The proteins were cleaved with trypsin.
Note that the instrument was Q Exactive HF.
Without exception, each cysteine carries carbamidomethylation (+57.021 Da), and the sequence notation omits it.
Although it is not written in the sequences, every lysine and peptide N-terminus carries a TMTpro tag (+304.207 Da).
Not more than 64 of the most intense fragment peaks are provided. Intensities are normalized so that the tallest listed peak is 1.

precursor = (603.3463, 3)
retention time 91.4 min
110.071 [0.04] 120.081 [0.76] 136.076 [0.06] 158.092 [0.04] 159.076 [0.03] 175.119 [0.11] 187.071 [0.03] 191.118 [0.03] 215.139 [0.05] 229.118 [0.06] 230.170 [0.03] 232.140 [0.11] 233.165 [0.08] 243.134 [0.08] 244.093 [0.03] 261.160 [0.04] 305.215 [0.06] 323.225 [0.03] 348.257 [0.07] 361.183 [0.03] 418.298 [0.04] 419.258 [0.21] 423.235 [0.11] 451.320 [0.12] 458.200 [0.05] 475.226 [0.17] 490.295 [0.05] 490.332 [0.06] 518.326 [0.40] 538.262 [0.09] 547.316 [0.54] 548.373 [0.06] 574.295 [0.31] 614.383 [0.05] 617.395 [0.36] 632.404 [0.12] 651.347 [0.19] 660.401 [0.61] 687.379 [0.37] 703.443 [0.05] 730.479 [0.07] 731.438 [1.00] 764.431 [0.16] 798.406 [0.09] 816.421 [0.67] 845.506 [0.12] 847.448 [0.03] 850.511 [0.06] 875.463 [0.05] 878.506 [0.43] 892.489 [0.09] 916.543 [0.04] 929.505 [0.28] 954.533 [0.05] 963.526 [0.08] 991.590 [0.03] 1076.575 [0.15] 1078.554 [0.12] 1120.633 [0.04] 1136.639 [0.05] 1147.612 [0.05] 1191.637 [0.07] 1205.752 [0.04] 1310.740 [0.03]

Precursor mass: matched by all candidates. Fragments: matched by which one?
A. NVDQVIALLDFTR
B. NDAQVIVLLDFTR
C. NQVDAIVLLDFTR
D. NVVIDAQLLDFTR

Chosen: D (NVVIDAQLLDFTR). Matched b and y ions by option: 7 for A, 6 for B, 7 for C and 15 for D.

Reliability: 0.99
Interpreted peaks:
120.08 → F immonium
158.09 → y1-NH3
175.12 → y1
305.22 → cleaved tag
419.26 → b1
423.24 → y3
490.33 → a2
518.33 → b2
538.26 → y4
617.40 → b3
651.35 → y5
730.48 → b4
764.43 → y6
845.51 → b5
875.46 → y7-NH3
892.49 → y7
916.54 → b6
963.53 → y8
1078.55 → y9
1191.64 → y10
Further peaks fit a co-eluting peptide: NAGLAFIELVNEGR, 3+, precursor 603.01. Ions: y2 232.14, y3 361.18, y4 475.23, b2 490.30, b3 547.32, y5 574.30, b4 660.40, y6 687.38, b5 731.44, y7 816.42, b6 878.51, y8 929.51, b7 991.59, y9 1076.58, b8 1120.63, y10 1147.61